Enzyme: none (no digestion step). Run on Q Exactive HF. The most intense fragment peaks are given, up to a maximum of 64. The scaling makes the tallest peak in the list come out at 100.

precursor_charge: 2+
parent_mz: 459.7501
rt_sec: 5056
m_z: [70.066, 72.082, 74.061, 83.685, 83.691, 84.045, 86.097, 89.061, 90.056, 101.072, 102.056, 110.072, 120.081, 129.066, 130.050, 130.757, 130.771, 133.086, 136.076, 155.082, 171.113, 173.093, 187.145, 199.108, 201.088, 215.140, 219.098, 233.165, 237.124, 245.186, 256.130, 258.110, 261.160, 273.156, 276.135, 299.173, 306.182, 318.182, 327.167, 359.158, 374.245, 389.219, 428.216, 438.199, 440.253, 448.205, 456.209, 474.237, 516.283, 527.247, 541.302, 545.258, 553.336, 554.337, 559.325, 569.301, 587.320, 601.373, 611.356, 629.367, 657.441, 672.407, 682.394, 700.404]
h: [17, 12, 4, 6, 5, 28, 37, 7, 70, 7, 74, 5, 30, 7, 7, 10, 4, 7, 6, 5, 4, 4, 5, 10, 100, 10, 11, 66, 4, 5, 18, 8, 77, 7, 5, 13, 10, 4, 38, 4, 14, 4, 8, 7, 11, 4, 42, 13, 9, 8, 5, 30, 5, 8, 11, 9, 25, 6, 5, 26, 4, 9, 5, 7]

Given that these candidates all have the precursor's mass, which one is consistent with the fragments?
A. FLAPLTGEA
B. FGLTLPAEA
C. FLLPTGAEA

FLLPTGAEA (C).

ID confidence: confident
Fragment ions: 70.07 immonium P; 74.06 immonium T; 84.05 immonium E-H2O; 86.10 immonium L/I; 90.06 y1; 101.07 internal-GA-CO; 102.06 immonium E; 120.08 immonium F; 129.07 internal-GA; 171.11 internal-PT-CO; 199.11 internal-PT; 201.09 y2-H2O; 219.10 y2; 233.17 a2; 256.13 internal-PTG; 258.11 internal-GAE; 261.16 b2; 327.17 internal-PTGA; 359.16 internal-TGAE; 374.25 b3; 448.21 y5; 456.21 internal-PTGAE; 527.25 y6-H2O; 545.26 y6; 554.34 b5-H2O; 601.37 a6; 611.36 b6-H2O; 629.37 b6; 672.41 a7; 682.39 b7-H2O; 700.40 b7